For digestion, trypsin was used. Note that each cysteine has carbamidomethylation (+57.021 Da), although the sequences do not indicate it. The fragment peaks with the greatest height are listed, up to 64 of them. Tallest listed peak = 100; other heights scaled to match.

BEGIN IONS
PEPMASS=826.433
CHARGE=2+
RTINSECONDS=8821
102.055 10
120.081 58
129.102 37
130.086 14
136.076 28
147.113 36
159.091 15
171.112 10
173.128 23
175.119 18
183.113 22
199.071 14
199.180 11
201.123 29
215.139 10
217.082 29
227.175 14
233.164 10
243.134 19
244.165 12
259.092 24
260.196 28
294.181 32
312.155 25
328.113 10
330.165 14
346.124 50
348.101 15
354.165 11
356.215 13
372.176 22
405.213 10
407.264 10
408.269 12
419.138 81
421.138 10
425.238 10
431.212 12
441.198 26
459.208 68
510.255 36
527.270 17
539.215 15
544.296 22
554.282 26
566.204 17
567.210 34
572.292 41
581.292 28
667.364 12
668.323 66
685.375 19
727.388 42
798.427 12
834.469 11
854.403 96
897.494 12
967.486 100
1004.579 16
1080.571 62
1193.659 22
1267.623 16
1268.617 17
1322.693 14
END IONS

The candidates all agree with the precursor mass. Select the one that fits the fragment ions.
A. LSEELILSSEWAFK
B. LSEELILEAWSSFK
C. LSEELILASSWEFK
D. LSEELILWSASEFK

LSEELILWSASEFK, labeled D. Matches (b and y ions) = 12 for A, 12 for B, 12 for C and 15 for D.

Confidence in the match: 99%
Peak identities:
967.486	y8
854.403	y7
459.208	b4
668.323	y6
1080.571	y9
120.081	Imm-F
346.124	internal SEE
572.292	b5
129.102	y1-H2O
147.113	y1
510.255	y4
294.181	y2
217.082	internal SE
201.123	b2
581.292	y5
441.198	b4-H2O
554.282	b5-H2O
312.155	b3-H2O
259.092	internal EE
173.128	a2
183.113	b2-H2O
544.296	a5
1193.659	y10
372.176	internal EEL
685.375	b6
243.134	internal EL
159.091	Imm-W
227.175	internal LI
130.086	y1-NH3
1322.693	y11
330.165	b3
199.071	internal SE-H2O
356.215	internal ELI
431.212	a4
667.364	b6-H2O
354.165	internal EEL-H2O
199.180	internal LI-CO
328.113	internal SEE-H2O
215.139	internal EL-CO
102.055	Imm-E
405.213	y3-H2O